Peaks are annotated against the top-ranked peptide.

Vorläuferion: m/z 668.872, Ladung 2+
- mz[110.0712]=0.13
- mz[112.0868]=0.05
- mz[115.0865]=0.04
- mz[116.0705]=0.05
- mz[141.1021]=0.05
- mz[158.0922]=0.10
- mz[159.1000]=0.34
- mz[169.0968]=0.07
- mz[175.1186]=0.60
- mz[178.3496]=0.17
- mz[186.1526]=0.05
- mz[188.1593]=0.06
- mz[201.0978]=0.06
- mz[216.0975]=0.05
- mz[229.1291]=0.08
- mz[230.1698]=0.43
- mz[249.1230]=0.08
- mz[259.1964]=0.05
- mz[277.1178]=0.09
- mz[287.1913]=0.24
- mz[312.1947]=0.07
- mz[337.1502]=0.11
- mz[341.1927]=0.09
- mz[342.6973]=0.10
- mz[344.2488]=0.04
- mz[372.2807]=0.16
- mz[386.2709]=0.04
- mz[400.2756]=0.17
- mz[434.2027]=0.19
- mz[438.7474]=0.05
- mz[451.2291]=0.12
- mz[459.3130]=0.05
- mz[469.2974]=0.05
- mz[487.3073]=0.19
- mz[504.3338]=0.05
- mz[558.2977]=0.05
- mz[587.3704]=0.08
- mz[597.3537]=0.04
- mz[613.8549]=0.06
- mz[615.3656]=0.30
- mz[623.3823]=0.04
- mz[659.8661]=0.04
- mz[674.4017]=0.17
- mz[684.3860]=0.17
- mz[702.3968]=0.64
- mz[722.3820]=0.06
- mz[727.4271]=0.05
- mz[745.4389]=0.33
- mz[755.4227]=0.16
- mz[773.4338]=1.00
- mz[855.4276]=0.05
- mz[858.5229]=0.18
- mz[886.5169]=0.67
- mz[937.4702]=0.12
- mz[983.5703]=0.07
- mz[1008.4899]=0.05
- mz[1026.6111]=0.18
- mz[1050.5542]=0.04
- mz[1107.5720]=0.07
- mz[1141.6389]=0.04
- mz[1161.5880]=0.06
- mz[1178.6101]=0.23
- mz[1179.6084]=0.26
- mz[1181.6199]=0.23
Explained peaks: [(175.1186, "y(1)"), (451.2291, "y(3)"), (722.3820, "y(6)"), (937.4702, "y(8)"), (1050.5542, "y(9)"), (287.1913, "b(1)"), (400.2756, "b(2)"), (487.3073, "b(3)"), (615.3656, "b(4)"), (702.3968, "b(5)"), (773.4338, "b(6)"), (886.5169, "b(7)"), (158.0922, "y(1)-NH3"), (434.2027, "y(3)-NH3"), (469.2974, "b(3)-H2O"), (597.3537, "b(4)-H2O"), (684.3860, "b(5)-H2O"), (755.4227, "b(6)-H2O"), (259.1964, "a(1)"), (372.2807, "a(2)"), (459.3130, "a(3)"), (587.3704, "a(4)"), (674.4017, "a(5)"), (745.4389, "a(6)"), (858.5229, "a(7)"), (659.8661, "precursor-H2O++"), (216.0975, "int SQ"), (249.1230, "int P[Oxidation]Y-CO"), (277.1178, "int P[Oxidation]Y"), (112.0868, "imm(R-NH3)"), (230.1698, "whole tag")]
First choice: [TMT6plex]-GLSQSALP[Oxidation]YR (tentative, 55%)

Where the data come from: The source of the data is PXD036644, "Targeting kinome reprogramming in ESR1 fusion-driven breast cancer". Species in the dataset: Homo sapiens and Mus musculus. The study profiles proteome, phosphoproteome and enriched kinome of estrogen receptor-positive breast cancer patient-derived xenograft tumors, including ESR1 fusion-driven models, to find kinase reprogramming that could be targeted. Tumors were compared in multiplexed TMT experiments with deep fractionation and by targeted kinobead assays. The sample: material: patient-derived xenograft tumor; clinical group: ER-positive breast cancer; fraction: 04. The digesting enzyme was trypsin. MS/MS on LTQ Orbitrap, fragmentation by HCD.